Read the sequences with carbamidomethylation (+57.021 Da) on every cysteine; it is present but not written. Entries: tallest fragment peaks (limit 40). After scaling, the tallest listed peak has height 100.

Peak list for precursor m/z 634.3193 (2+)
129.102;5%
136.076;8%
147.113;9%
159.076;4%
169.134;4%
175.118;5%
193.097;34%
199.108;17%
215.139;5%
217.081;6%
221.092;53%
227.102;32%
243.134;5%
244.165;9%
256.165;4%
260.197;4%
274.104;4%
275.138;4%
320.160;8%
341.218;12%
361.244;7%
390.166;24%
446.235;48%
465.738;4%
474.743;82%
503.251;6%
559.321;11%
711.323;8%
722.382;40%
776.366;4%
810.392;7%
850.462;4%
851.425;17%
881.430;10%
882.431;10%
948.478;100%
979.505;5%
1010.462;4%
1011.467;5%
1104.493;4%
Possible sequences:
1) GYVPEYIPSSR [99%]
PTMs: none | Chemical formula: C58H86N14O18 | Explained intensity: 78% | Cleavages seen: 7 of 10 | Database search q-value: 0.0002 | Taxon: Nezara viridula
Assigned peaks:
ion	m/z
Imm-Y	136.076
y1	175.118
a2	193.097
internal PE-CO	199.108
b2	221.092
internal PE	227.102
b3	320.160
internal PEY	390.166
y4	446.235
y8-H2O++	465.738
y8++	474.743
internal PEYI	503.251
y5	559.321
y6	722.382
y7	851.425
y8	948.478

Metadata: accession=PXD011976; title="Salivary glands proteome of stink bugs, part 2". Source species: Nezara viridula. Experimental condition: material: salivary glands; sex and stage: mature female; extract: soluble protein extract, trypsin digest. Cleaved with trypsin. Instrument | Q Exactive Plus.